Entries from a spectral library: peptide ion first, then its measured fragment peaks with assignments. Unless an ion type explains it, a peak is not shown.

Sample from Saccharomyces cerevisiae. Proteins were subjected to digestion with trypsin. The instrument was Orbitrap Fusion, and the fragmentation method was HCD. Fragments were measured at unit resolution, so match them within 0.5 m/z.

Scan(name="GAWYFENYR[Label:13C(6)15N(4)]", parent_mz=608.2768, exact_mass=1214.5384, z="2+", mz_values=[120.06, 129.07, 136.05, 159.03, 185.08, 315.07, 348.10, 370.11, 462.16, 591.28, 738.29, 739.32, 901.34, 902.34], intensity_values=[588, 92, 263, 999, 109, 190, 84, 76, 150, 245, 650, 233, 561, 344], annotation=["immonium F", "b2", "immonium Y", "immonium W", "y1", "b3", "y2", "y5^2", "y3", "y4", "y5", "y5 isotope", "y6", "y6 isotope"])
Estimated confidence: high, 99%